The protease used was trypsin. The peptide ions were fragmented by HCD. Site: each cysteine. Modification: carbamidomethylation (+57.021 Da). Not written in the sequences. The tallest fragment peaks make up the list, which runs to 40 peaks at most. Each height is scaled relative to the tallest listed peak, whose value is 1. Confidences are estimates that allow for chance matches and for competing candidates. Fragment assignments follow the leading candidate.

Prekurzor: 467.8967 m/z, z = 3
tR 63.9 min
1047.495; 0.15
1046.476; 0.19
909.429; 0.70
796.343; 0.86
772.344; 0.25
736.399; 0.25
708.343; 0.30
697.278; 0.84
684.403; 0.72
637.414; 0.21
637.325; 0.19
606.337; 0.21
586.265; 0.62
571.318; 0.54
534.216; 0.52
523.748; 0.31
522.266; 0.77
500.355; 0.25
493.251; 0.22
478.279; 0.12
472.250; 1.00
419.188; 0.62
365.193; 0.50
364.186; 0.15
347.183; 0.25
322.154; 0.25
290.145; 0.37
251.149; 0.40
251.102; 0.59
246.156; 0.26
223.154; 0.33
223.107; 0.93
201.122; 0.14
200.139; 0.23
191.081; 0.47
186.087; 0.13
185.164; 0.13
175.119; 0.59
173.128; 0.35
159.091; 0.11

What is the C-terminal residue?
Arginine, written R.

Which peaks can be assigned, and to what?
- y1, 175.119
- y2, 290.145
- y3, 419.188
- y4, 534.216
- y5, 697.278
- y6, 796.343
- y7, 909.429
- y8^2, 523.748
- b5, 493.251
- b6, 606.337
- int NIH, 365.193
- int NIHI, 478.279

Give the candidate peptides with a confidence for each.
- GANIHIVYDEDR: 0.99
Probable second peptide in the scan: SYIVPEAR [z=2] - y2 246.156, b2 251.102, b3 364.186, y4 472.250, y5 571.318, y6 684.403